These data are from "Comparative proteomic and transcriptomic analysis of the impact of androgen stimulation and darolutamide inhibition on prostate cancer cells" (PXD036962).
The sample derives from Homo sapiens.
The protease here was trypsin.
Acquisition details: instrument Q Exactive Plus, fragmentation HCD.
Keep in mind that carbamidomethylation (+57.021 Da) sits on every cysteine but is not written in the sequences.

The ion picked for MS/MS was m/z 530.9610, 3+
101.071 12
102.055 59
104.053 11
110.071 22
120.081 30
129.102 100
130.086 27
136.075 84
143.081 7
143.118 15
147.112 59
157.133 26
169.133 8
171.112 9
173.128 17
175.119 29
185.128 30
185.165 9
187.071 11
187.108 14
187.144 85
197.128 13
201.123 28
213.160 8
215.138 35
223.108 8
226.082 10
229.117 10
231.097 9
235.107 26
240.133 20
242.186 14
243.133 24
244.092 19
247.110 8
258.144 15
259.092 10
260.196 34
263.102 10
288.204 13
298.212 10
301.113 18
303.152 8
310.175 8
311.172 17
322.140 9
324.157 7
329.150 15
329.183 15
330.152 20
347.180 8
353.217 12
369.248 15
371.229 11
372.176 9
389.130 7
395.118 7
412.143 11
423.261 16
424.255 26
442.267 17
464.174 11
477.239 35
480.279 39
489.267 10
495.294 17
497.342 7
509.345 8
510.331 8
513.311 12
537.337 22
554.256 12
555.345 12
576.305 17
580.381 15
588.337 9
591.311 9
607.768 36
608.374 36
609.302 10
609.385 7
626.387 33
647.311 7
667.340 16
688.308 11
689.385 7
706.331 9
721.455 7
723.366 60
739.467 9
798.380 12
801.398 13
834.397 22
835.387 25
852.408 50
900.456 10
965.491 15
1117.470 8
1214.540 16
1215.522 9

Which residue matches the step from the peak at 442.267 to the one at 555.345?
Here the gap is 113.078, a match for leucine or isoleucine (L/I) with its residue mass of 113.084.

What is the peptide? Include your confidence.
* EKLALALENEGYIK (prob. 0.99)

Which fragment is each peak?
y_1-H2O 129.102, immonium Y 136.075, y_6 723.366, a_1 102.055, y_1 147.112, y_7 852.408, y_4 480.279, b_6-H2O 608.374, y_2 260.196, b_6 626.387, y_1-NH3 130.086, b_4-H2O 424.255, y_7-NH3 835.387, y_7-H2O 834.397, b_5-H2O 537.337, b_2-H2O 240.133, NEG internal 301.113, b_4 442.267, b_11-NH3^2 576.305, y_3 423.261, y_8 965.491, b_2 258.144, LALA internal 369.248, y_2-H2O 242.186, b_5 555.345, b_3-H2O 353.217, NEGY internal 464.174, b_3 371.229, LAL internal 298.212, y_6-NH3 706.331, b_7 739.467, y_5-H2O 591.311, b_7-H2O 721.455

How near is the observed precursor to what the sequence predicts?
Theoretical m/z 530.9628; mass error -3.3 ppm.